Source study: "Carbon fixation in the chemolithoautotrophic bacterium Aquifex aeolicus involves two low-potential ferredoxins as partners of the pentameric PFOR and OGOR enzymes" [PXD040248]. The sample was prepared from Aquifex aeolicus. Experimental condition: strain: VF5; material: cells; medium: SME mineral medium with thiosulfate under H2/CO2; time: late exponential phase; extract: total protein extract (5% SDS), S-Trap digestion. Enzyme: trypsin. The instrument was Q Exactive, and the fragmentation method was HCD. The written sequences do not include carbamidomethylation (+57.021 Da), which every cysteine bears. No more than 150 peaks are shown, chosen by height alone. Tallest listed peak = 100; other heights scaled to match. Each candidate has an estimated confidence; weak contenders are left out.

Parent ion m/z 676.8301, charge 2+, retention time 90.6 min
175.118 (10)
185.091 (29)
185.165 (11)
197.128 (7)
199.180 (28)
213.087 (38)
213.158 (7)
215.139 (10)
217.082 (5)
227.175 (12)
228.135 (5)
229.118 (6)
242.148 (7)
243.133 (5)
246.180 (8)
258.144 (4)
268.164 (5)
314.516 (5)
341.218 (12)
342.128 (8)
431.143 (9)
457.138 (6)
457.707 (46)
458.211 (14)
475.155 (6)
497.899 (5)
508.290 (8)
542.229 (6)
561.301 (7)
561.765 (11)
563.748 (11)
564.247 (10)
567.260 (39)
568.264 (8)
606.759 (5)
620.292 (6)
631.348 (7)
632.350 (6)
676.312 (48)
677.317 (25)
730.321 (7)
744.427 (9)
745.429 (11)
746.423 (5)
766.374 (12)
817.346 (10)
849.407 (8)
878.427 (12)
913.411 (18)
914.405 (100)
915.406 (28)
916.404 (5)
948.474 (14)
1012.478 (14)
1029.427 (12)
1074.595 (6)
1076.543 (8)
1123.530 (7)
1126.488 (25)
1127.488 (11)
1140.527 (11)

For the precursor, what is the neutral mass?
By the relation M = (m/z − 1.00728) × 2, M is 1351.646 Da.

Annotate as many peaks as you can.
internal-PS = 185.091 | a2 = 199.180 | internal-PD = 213.087 | b2 = 227.175 | y7(2+) = 457.707 | y7(2+) 13C = 458.211 | y9(2+) = 563.748 | y9(2+) 13C = 564.247 | y4 = 567.260 | y4 13C = 568.264 | y10(2+) = 620.292 | y5 = 730.321 | y6 = 817.346 | y7 = 914.405 | y7 13C = 915.406 | y7 13C2 = 916.404 | y8 = 1029.427 | y9 = 1126.488 | y9 13C = 1127.488

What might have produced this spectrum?
ILPDPSYPCYK - 0.99